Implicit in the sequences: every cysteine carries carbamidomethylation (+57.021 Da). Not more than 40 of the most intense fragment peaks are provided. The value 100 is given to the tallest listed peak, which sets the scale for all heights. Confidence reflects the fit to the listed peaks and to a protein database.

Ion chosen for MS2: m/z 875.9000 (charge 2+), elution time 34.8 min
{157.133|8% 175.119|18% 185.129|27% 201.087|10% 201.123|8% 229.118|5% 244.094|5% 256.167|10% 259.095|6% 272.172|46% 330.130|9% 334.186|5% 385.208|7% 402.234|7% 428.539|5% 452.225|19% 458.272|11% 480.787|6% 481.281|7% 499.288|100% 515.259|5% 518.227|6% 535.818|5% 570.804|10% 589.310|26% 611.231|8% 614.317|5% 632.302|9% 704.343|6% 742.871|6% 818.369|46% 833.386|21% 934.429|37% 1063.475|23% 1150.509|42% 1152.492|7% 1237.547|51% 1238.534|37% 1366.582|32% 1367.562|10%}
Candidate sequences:
  LAAQ(deam)ESSETEDMSVPR - 75%
  LAAQESSETEDMSVPR as its M+1 isotope - 20%
From protein: WASH complex subunit 2A (WASHC2A, Q641Q2)
Location: 1048-1063
Precursor neutral mass: 1749.785 Da
Fragment matches for the leading candidate:
{157.133|8%(a2+) 175.119|18%(y1+) 185.129|27%(b2+) 201.087|10%(internal-AQ(deam)) 201.123|8%(?) 229.118|5%(?) 244.094|5%(?) 256.167|10%(b3+) 259.095|6%(internal-Q(deam)E) 272.172|46%(y2+) 330.130|9%(internal-AQ(deam)E) 334.186|5%(?) 385.208|7%(b4+) 402.234|7%(?) 428.539|5%(?) 452.225|19%(?) 458.272|11%(y4+) 480.787|6%(?) 481.281|7%(?) 499.288|100%(?) 515.259|5%(?) 518.227|6%(?) 535.818|5%(?) 570.804|10%(?) 589.310|26%(y5+) 611.231|8%(?) 614.317|5%(?) 632.302|9%(?) 704.343|6%(y6+) 742.871|6%(?) 818.369|46%(?) 833.386|21%(y7+) 934.429|37%(y8+) 1063.475|23%(y9+) 1150.509|42%(y10+) 1152.492|7%(?) 1237.547|51%(y11+) 1238.534|37%(?) 1366.582|32%(y12+) 1367.562|10%(?)}

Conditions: Source species: Homo sapiens. Digestion protease: trypsin. The spectra were recorded with HCD fragmentation.